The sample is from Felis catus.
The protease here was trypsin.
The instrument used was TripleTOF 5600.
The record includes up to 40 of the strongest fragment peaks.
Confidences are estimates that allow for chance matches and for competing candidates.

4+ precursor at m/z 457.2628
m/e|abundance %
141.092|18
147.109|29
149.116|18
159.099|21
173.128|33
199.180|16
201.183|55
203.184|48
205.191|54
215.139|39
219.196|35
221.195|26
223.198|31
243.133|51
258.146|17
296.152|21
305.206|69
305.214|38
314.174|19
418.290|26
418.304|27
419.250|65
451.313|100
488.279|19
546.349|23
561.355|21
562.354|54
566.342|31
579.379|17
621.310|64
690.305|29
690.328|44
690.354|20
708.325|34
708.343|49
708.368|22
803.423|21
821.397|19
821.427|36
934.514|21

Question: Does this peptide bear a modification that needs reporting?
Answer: Yes - an iTRAQ 8-plex tag on the N-terminus and an iTRAQ 8-plex tag on K11.

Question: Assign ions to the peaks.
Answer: [(419.250, "b1"), (451.313, "y1"), (488.279, "b2-H2O"), (562.354, "y2-NH3"), (579.379, "y2"), (621.310, "b3"), (690.328, "b4-H2O"), (708.343, "b4"), (803.423, "b5-H2O"), (821.427, "b5"), (934.514, "b6")]

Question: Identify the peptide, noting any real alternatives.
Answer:
1. [iTRAQ8plex]-NSDSILEAIQK[iTRAQ8plex] | 99%